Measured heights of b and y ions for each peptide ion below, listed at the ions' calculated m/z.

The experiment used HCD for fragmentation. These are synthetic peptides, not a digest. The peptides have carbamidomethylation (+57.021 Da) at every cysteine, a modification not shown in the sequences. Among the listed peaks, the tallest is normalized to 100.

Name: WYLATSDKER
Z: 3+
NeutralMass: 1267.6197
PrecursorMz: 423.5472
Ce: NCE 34
ions:
  806.4003: 100  # y7
  735.3632: 69  # y6
  634.3155: 62  # y5
  432.2565: 62  # y3
  175.1190: 36  # y1
  368.1852: 34  # y6(2+)
  547.2834: 32  # y4
  403.7038: 30  # y7(2+)
  304.1616: 19  # y2
  317.6614: 17  # y5(2+)
  635.3188: 14  # b5
  919.4843: 13  # y8
  460.2458: 9  # y8(2+)
  350.1499: 4  # b2
  274.1454: 4  # y4(2+)
  216.6319: 4  # y3(2+)
  541.7775: 3  # y9(2+)

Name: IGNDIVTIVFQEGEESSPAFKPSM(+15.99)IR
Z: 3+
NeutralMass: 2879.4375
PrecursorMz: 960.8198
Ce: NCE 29
ions:
  400.1827: 100  # b4
  1027.9962: 86  # y18(2+)
  619.3232: 67  # y5
  1135.0621: 61  # y20(2+)
  1184.5963: 58  # y21(2+)
  978.4620: 51  # y17(2+)
  513.2667: 34  # b5
  1084.5382: 33  # y19(2+)
  1062.5764: 26  # y9
  904.9278: 21  # y16(2+)
  285.1557: 20  # b3
  776.3772: 19  # y14(2+)
  175.1190: 18  # y1
  747.4182: 17  # y6
  612.3351: 16  # b6
  1236.6405: 15  # y11
  840.8985: 15  # y15(2+)
  171.1128: 14  # b2
  826.4669: 11  # b8
  925.5353: 10  # b9

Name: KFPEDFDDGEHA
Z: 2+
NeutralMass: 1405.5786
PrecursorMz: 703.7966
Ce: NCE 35
ions:
  227.1139: 100  # y2
  1131.4225: 57  # y10
  905.3271: 54  # y8
  413.1779: 50  # y4
  566.2149: 43  # y10(2+)
  528.2049: 36  # y5
  276.1707: 26  # b2
  790.3002: 26  # y7
  1034.3698: 25  # y9
  643.2318: 22  # y6
  356.1565: 11  # y3
  639.7491: 4  # y11(2+)
  1180.4794: 3  # b10
  1278.4910: 3  # y11
  879.3883: 3  # b7
  617.2930: 2  # b5

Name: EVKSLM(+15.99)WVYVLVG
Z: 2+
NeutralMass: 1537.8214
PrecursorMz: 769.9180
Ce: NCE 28
ions:
  576.7916: 100  # b9(2+)
  495.2599: 85  # b8(2+)
  1152.5758: 80  # b9
  989.5125: 72  # b8
  1251.6442: 68  # b10
  175.1077: 55  # y2
  626.3257: 45  # b10(2+)
  890.4440: 31  # b7
  1364.7283: 29  # b11
  704.3647: 25  # b6
  288.1918: 23  # y3
  445.7257: 22  # b7(2+)
  229.1183: 17  # b2

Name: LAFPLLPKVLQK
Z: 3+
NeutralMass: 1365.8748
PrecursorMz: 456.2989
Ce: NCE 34
ions:
  712.4716: 100  # y6
  518.3499: 64  # y9(2+)
  825.5557: 32  # y7
  185.1284: 29  # b2
  1035.6925: 18  # y9
  938.6397: 18  # y8
  591.8841: 15  # y10(2+)
  147.1128: 13  # y1
  356.7394: 12  # y6(2+)
  487.3239: 11  # y4
  388.2554: 11  # y3
  615.4188: 6  # y5
  413.2815: 6  # y7(2+)
  275.1714: 6  # y2
  429.2496: 5  # b4
  469.8235: 4  # y8(2+)
  542.3337: 2  # b5
  979.6339: 2  # b9
  332.1969: 1  # b3

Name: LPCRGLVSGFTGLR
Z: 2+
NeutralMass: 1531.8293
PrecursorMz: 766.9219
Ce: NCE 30
ions:
  175.1190: 100  # y1
  1006.5680: 83  # y10
  737.3940: 67  # y7
  527.2759: 38  # b4
  1358.7250: 36  # b13
  710.3799: 33  # y13(2+)
  836.4625: 27  # y8
  1245.6409: 23  # b12
  581.8382: 22  # y11(2+)
  1087.5717: 19  # b10
  661.8535: 16  # y12(2+)
  796.4498: 15  # b7
  623.3240: 14  # b12(2+)
  949.5466: 13  # y9
  1188.6194: 13  # b11
  650.3621: 13  # y6
  211.1441: 11  # b2
  446.2722: 10  # y4
  697.3814: 7  # b6
  883.4818: 7  # b8
  679.8661: 7  # b13(2+)
  345.2245: 7  # y3

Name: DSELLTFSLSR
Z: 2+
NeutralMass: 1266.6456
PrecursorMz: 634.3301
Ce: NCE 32
ions:
  710.3832: 100  # y6
  823.4672: 74  # y7
  332.1089: 49  # b3
  609.3355: 36  # y5
  936.5513: 25  # y8
  462.2671: 20  # y4
  445.1929: 20  # b4
  203.0663: 13  # b2
  262.1510: 7  # y2
  175.1190: 6  # y1
  375.2350: 6  # y3
  1065.5939: 5  # y9
  558.2770: 3  # b5
  659.3246: 1  # b6
  355.6952: 1  # y6(2+)
  412.2372: 1  # y7(2+)
  1152.6259: 1  # y10

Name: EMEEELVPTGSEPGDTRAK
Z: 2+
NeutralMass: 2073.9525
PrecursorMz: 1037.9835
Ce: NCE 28
ions:
  1215.5964: 100  # y12
  761.3022: 28  # b6
  860.3706: 22  # b7
  744.3999: 15  # y7
  475.2987: 15  # y4
  648.2181: 11  # b5
  1314.6648: 8  # y13
  519.1755: 5  # b4
  608.3018: 5  # y12(2+)
  390.1329: 4  # b3
  1017.4960: 4  # y10
  1427.7489: 3  # y14
  778.8994: 2  # y15(2+)
  657.8361: 2  # y13(2+)
  873.4424: 2  # y8
  907.9420: 2  # y17(2+)
  261.0904: 2  # b2
  843.4207: 2  # y16(2+)
  1118.5437: 2  # y11
  973.4622: 2  # y18(2+)
  960.4745: 2  # y9
  714.3781: 1  # y14(2+)

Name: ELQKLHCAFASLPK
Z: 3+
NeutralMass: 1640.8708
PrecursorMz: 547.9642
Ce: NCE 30
ions:
  244.1656: 100  # y2
  147.1128: 31  # y1
  662.3872: 27  # y6
  636.3501: 22  # y11(2+)
  733.4243: 20  # y7
  893.4550: 18  # y8
  700.3794: 18  # y12(2+)
  515.7606: 17  # y9(2+)
  243.1339: 16  # b2
  515.3188: 15  # y5
  572.3026: 11  # y10(2+)
  447.2311: 8  # y8(2+)
  444.2816: 8  # y4
  643.3215: 7  # b11(2+)
  371.1925: 6  # b3
  909.4611: 6  # b7
  749.4304: 5  # b6
  455.2342: 5  # b7(2+)
  1030.5139: 5  # y9
  599.8055: 5  # b10(2+)
  357.2496: 2  # y3
  756.9214: 2  # y13(2+)
  699.8635: 2  # b12(2+)
  375.2189: 2  # b6(2+)
  1143.5979: 2  # y10

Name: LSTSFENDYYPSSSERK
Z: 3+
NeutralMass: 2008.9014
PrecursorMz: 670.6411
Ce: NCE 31
ions:
  790.4053: 100  # y7
  395.7063: 37  # y7(2+)
  953.4687: 17  # y8
  201.1234: 16  # b2
  905.4000: 16  # y15(2+)
  854.8761: 14  # y14(2+)
  948.9160: 13  # y16(2+)
  811.3601: 13  # y13(2+)
  693.3526: 13  # y6
  737.8259: 10  # y12(2+)
  606.3206: 8  # y5
  1116.5320: 8  # y9
  673.3046: 7  # y11(2+)
  477.2380: 5  # y8(2+)
  894.3840: 5  # b8
  303.2139: 4  # y2
  1345.6019: 4  # y11
  1231.5590: 4  # y10
  519.2885: 3  # y4
  665.3141: 3  # b6
  616.2831: 2  # y10(2+)
  558.7697: 2  # y9(2+)
  147.1128: 2  # y1
  1057.4473: 2  # b9
  432.2565: 2  # y3
  1474.6445: 2  # y12
  347.1799: 1  # y6(2+)
  536.2715: 1  # b5
  389.2031: 1  # b4
  302.1711: 1  # b3
  303.6639: 1  # y5(2+)

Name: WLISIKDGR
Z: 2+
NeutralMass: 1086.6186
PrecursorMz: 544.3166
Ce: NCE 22
ions:
  232.1404: 100  # y2
  788.4625: 85  # y7
  394.7349: 83  # y7(2+)
  856.4927: 72  # b7
  300.1707: 71  # b2
  675.3784: 66  # y6
  451.2769: 24  # y8(2+)
  475.2623: 23  # y4
  413.2547: 20  # b3
  588.3464: 12  # y5
  500.2867: 7  # b4
  347.1674: 6  # y3
  901.5466: 5  # y8
  613.3708: 4  # b5
  338.1928: 3  # y6(2+)

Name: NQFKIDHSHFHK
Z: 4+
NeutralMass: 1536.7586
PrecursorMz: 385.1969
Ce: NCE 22
ions:
  510.7541: 100  # y8(2+)
  432.5596: 76  # y10(3+)
  454.2121: 53  # y7(2+)
  475.2458: 36  # y11(3+)
  396.6986: 22  # y6(2+)
  340.8385: 17  # y8(3+)
  147.1128: 17  # y1
  648.3358: 12  # y10(2+)
  464.5583: 11  # b11(3+)
  243.1088: 9  # b2
  431.2401: 8  # y3
  574.8016: 8  # y9(2+)
  328.1692: 7  # y5(2+)
  383.5368: 6  # y9(3+)
  284.1717: 6  # y2
  216.1237: 6  # y3(2+)
  264.8015: 4  # y6(3+)
  907.4169: 4  # y7
  390.1772: 3  # b3
  518.2722: 3  # b4
  303.1438: 3  # y7(3+)